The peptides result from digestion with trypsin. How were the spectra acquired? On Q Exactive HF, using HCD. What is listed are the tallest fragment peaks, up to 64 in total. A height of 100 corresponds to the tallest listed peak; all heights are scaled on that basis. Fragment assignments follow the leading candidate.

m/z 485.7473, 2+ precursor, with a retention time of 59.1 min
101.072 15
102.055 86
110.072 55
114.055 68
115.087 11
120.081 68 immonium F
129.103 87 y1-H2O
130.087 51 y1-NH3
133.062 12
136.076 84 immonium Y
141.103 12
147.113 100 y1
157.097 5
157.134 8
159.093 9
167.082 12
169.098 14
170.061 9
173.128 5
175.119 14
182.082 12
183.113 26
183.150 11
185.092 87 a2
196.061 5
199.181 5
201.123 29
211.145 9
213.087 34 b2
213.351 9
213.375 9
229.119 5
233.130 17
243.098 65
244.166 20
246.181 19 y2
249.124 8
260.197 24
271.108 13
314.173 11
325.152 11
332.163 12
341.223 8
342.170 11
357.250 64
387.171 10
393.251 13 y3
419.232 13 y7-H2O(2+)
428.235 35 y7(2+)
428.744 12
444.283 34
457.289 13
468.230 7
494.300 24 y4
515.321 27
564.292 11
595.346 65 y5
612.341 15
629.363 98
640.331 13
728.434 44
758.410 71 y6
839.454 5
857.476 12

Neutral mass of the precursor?
969.480 Da, i.e. (m/z − 1.00728) × 2.

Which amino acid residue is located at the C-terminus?
K, that is, lysine.

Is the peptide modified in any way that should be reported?
The answer is no.

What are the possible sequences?
DPYTTFVK
Certainty: high, 99%

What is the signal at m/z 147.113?
It is y1 at m/z 147.113: the last residue (K), charge 1+.

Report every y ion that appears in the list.
y1, y2, y3, y4, y5, y6 and y7.

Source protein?
Cofilin-1 (Cfl1, P18760), residues 66 to 73.

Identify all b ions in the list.
b2.